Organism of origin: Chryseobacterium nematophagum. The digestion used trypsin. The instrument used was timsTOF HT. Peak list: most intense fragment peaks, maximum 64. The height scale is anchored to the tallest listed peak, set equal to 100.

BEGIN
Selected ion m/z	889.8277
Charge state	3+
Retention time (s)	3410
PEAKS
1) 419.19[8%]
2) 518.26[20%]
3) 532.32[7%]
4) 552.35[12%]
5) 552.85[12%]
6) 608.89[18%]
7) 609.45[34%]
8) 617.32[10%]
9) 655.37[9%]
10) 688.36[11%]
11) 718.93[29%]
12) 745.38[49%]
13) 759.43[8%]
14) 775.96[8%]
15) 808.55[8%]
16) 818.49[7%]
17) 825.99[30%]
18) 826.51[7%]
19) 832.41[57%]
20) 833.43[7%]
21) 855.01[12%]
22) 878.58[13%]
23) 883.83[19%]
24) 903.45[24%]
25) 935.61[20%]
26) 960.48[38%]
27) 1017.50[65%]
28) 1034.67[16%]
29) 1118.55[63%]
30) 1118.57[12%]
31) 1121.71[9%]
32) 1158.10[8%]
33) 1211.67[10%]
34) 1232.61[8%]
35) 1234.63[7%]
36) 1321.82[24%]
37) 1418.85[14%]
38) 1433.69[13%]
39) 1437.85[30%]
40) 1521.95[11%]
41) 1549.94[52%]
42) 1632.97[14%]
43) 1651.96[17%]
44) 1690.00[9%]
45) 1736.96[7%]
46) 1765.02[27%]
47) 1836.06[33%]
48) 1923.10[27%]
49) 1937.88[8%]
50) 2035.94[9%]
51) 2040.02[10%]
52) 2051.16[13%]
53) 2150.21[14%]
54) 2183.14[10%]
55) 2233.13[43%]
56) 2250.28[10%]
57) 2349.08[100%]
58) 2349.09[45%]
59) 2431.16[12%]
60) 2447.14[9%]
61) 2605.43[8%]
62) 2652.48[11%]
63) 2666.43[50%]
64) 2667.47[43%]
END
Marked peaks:
- y3+ +DER, 419.19
- y4+ +V, 518.26
- y5+ +V, 617.32
- y6+ +A, 688.36
- y7+ +G, 745.38
- y8+ +S, 832.41
- y9+ +A, 903.45
- y10+ +G, 960.48
- y11+ +G, 1017.50
- y12+ +T, 1118.55
- y15+ +SDL, 1433.69
- b5+, 609.45
- b8+ +PTA, 878.58
- b9+ +G, 935.61
- b10+ +V, 1034.67
- b11+ +S, 1121.71
- b13+ +IS, 1321.82
- b14++ +D, 718.93
- b15+ +L, 1549.94
- b16++ +T, 825.99
- b18+ +GG, 1765.02
- b19+ +A, 1836.06
- b20+ +S, 1923.10
- b22+ +GA, 2051.16
- b23+ +V, 2150.21
- b11-H2O++, 552.35
- b11-NH3++, 552.85
- b12-H2O++, 608.89
- b14-H2O+, 1418.85
- b16-H2O+, 1632.97
- b17-H2O+, 1690.00
- a15+, 1521.95
- parent-H2O+++, 883.83
- parent+, 2667.47
Suggested sequence: LRLILPTAGVSISDLTGGASGAVVDER 99%
Elemental formula: C115H199N33O39
Explained intensity: 63%
Cleavages seen: 18 of 26
Measured neutral mass: 2666.461 Da